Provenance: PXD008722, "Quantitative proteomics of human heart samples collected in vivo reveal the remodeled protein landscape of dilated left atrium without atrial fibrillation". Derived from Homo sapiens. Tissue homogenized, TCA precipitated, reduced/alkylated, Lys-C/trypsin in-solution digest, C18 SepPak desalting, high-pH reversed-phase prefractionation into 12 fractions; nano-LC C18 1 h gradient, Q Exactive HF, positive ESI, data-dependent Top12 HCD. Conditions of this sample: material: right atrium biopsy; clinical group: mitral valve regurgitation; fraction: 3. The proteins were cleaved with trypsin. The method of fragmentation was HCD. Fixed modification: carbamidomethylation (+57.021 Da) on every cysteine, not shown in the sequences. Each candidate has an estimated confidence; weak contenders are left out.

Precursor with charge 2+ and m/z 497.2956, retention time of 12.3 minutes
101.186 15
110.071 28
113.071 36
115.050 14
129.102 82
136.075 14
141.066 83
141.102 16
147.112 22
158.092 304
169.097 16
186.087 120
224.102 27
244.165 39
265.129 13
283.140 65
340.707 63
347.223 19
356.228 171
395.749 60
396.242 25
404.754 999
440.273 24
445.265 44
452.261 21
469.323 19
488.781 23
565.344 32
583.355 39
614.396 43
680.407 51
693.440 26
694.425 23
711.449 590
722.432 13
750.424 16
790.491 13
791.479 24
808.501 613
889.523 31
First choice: NAPPTRLPK (99%)
Chemical formula: C44H76N14O12
Calculated monoisotopic mass: 992.5767 Da
Matched intensity: 88%
Bond coverage: 6 of 8
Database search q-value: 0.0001
Observed mass: 992.577 Da
Residues whose order the peaks leave open: T5-L7
Annotation: y7^2+ 404.754, y7 808.501, y6 711.449, a2 158.092, y6^2+ 356.228, b2 186.087, y1-H2O 129.102, b3 283.140, y7-H2O^2+ 395.749, y5 614.396, y2 244.165, int PPTRL 565.344, y6-H2O 693.440, y7-NH3^2+ 396.242, y8^2+ 440.273, y7-NH3 791.479, prec-NH3^2+ 488.781, y6-NH3 694.425, y1 147.112, int PPTR 452.261, y6-H2O^2+ 347.223, int AP 169.097, b7 750.424, int AP-CO 141.102, y7-H2O 790.491, b3-H2O 265.129, a7 722.432